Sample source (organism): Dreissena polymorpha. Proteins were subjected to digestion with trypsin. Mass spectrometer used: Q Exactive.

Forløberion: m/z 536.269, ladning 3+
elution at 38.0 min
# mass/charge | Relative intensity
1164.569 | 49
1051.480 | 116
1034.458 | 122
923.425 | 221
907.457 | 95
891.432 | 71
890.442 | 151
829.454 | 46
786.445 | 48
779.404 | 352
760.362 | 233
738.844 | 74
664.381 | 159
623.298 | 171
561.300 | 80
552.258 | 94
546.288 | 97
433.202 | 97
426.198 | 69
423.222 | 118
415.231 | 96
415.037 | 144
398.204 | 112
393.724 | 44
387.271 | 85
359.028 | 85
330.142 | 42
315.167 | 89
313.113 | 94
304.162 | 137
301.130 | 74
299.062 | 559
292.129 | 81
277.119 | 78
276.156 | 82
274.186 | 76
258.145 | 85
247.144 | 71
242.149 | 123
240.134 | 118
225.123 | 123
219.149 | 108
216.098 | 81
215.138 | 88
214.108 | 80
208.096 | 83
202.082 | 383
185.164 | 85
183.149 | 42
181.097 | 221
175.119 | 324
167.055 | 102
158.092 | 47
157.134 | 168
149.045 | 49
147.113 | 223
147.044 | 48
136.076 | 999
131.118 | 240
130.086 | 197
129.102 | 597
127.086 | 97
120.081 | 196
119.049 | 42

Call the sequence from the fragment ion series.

The precursor has m/z 536.269 and charge 3+, which gives a neutral mass of 1605.785 Da.

The y series goes from the C-terminus, and its starting value is water plus a proton (19.018):
y1 147.113: +128.095 = K
y2 276.156: +129.043 = E
y3 423.222: +147.066 = F
y4 552.258: +129.036 = E
y5 623.298: +71.040 = A
y6 760.362: +137.064 = H
y7 923.425: +163.063 = Y
y8 1051.480: +128.055 = Q
y9 1164.569: +113.089 = L/I
Intact peptide (MH+) less the final y ion: 442.22 = an unassigned stretch

These steps get as far as [442.22 Da]LQYHAEFEK, leaving the gaps open. L = Leu or Ile.

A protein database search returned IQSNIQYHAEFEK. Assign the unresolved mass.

442.22: IQSN, 442.218 by calculation
Total: 1605.779 Da calculated, 1605.785 Da from the precursor.

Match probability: 0.99
Ions assigned:
- 120.081: Imm-F
- 129.102: y(1)-H2O
- 130.086: y(1)-NH3
- 136.076: Imm-Y
- 147.113: y(1)
- 225.123: b(2)-NH3
- 242.149: b(2)
- 258.145: y(2)-H2O
- 276.156: y(2)
- 315.167: SNI internal
- 330.142: QSN internal
- 423.222: y(3)
- 426.198: b(4)-NH3
- 552.258: y(4)
- 623.298: y(5)
- 738.844: y(12)-NH3++
- 760.362: y(6)
- 923.425: y(7)
- 1034.458: y(8)-NH3
- 1051.480: y(8)
- 1164.569: y(9)
Apparently also in the isolation window: YQDNYIVR, charge 2, m/z 535.76; its peaks: y(1) 175.119, y(2) 274.186, b(2) 292.129, y(3) 387.271, y(5) 664.381, y(6) 779.404, y(7) 907.457